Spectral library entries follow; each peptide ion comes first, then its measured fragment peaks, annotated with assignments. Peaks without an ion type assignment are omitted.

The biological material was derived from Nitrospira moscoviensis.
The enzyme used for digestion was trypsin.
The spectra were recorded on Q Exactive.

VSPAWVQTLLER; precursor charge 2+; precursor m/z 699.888
159.091;100 [imm W]
858.500;85 [y7]
169.096;67 [b2-H2O]
759.427;53 [y6]
1044.565;53 [y8]
175.118;49 [y1]
1115.599;25 [y9]
355.175;23 [int. PAW]
101.071;19 [imm Q]
631.369;18 [y5]
158.093;16 [y1-NH3]
304.160;15 [y2]
266.147;15 [b3-H2O]
Conf.: 99%

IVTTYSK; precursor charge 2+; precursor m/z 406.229
86.097;100 [imm L/I]
185.164;34 [a2]
136.075;25 [imm Y]
72.081;21 [imm V]
234.144;16 [y2]
84.081;13 [imm K-NH3]
397.206;12 [y3]
599.299;9 [y5]
129.102;9 [y1-H2O]
147.112;7 [y1]
213.160;7 [b2]
203.102;5 [int. TT]
130.086;4 [y1-NH3]
Conf.: 95%